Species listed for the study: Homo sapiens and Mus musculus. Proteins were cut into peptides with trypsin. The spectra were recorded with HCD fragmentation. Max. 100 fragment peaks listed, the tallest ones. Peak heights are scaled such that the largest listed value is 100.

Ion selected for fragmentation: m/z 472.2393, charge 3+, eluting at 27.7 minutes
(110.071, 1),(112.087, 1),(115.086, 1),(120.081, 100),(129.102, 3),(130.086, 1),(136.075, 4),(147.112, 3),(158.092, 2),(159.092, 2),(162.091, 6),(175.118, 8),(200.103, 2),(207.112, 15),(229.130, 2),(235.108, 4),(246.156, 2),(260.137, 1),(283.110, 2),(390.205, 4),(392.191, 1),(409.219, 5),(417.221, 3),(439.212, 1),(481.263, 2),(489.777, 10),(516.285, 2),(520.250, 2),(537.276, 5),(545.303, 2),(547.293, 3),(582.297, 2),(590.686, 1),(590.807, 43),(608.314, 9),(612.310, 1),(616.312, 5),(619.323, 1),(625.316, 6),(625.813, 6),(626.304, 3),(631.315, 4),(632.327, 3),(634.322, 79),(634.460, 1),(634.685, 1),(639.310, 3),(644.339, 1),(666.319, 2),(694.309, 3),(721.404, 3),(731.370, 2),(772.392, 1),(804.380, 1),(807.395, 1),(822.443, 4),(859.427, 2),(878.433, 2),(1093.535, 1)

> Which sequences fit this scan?
#1 FSSDRTIAQYAR	99%

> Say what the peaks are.
175.118 = y1, 246.156 = y2, 409.219 = y3, 537.276 = y4, 608.314 = y5, 721.404 = y6, 822.443 = y7, 489.777 = y8++, 547.293 = y9++, 590.807 = y10++, 634.322 = y11++, 235.108 = b2, 694.309 = b6, 807.395 = b7, 878.433 = b8, 158.092 = y1-NH3, 229.130 = y2-NH3, 392.191 = y3-NH3, 520.250 = y4-NH3, 481.263 = y8-NH3++, 582.297 = y10-NH3++, 625.316 = y11-H2O++, 625.813 = y11-NH3++, 207.112 = a2, 666.319 = a6, 200.103 = int AQ, 112.087 = Imm-R-NH3, 120.081 = Imm-F, 136.075 = Imm-Y

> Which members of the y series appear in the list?
y1, y2, y3, y4, y5, y6, y7, y8, y9, y10 and y11.

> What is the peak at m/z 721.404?
The signal at m/z 721.404 is annotated y6: the last 6 residues (IAQYAR), charge 1+.

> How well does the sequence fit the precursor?
m/z calculated: 472.2406. Resulting error: -2.8 ppm.

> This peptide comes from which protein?
Glycogen phosphorylase, muscle form (PYGM, P11217, Homo sapiens), residues 812 to 823; number of other genes with the same peptide: 2.